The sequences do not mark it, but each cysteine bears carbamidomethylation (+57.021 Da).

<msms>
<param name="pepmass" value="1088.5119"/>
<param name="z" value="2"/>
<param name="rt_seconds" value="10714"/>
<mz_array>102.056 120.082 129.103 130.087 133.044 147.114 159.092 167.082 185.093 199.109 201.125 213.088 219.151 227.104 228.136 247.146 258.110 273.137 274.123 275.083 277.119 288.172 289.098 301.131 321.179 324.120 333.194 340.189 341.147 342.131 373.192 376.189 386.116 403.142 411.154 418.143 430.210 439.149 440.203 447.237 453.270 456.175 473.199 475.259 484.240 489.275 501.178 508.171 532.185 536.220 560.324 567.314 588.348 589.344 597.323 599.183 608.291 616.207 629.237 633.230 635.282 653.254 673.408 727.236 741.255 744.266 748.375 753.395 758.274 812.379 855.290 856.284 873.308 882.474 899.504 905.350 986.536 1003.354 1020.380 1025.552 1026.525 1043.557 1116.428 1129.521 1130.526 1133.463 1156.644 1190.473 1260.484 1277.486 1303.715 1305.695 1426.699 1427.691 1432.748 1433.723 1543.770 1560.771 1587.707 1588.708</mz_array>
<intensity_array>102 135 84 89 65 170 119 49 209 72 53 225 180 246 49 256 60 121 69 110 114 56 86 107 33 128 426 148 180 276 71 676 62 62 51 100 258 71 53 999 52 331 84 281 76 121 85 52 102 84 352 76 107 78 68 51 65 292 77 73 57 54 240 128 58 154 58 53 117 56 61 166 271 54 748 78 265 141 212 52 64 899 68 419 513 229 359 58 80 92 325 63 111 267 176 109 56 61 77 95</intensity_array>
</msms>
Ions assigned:
* 102.056 = immonium E
* 120.082 = immonium F
* 129.103 = y1-H2O
* 130.087 = y1-NH3
* 133.044 = immonium C(cam)
* 147.114 = y1
* 159.092 = immonium W
* 185.093 = a2
* 199.109 = PQ(+0.98)-CO internal
* 213.088 = b2
* 227.104 = PQ(+0.98) internal
* 228.136 = IN internal
* 258.110 = QE internal
* 273.137 = NW-CO internal
* 275.083 = NC internal
* 277.119 = EF internal
* 289.098 = CQ internal
* 301.131 = NW internal
* 324.120 = b3-H2O
* 333.194 = y2
* 340.189 = PEL internal
* 341.147 = PQ(+0.98)N internal
* 342.131 = b3
* 403.142 = NCQ internal
* 418.143 = CQE internal
* 430.210 = y3-NH3
* 439.149 = b4-NH3
* 447.237 = y3
* 453.270 = PELI internal
* 456.175 = b4
* 501.178 = PQ(+0.98)NC internal
* 532.185 = Q(+0.98)NCQ internal
* 560.324 = y4
* 567.314 = PELIN internal
* 599.183 = b5-NH3
* 616.207 = b5
* 629.237 = PQ(+0.98)NCQ internal
* 673.408 = y5
* 727.236 = b6-NH3
* 744.266 = b6
* 753.395 = PELINW internal
* 856.284 = b7-NH3
* 873.308 = b7
* 882.474 = y7-NH3
* 899.504 = y7
* 986.536 = y8
* 1003.354 = b8-NH3
* 1020.380 = b8
* 1025.552 = y9-H2O
* 1026.525 = y9-NH3
* 1043.557 = y9
* 1116.428 = b9-NH3
* 1133.463 = b9
* 1156.644 = y10
* 1260.484 = b11-NH3
* 1303.715 = y11
* 1432.748 = y12
Top hit: DPQ(+0.98)NCQEFLGSPELINWK 80%; DPQN(+0.98)CQEFLGSPELINWK 15%
Positional isomers that this scan does not fully resolve.
Protein: Glycine N-acyltransferase (GLYAT, Q6IB77)
Protein's organism: Homo sapiens
Observed mass: 2175.009 Da
Likely interfering peptide: VFEVICPSIPGYGFSEASSK, charge 2, m/z 1087.54; its peaks: b2 247.146, y3 321.179, b3 376.189, b4 475.259, y6 608.291, b6 748.375, y8 812.379, y11 1129.521, y14 1426.699

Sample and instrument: Sample species: Homo sapiens. Recorded for this sample: method: Q Exactive, LC-MS/MS. The digesting enzyme was trypsin. Tandem mass spectra were obtained by HCD.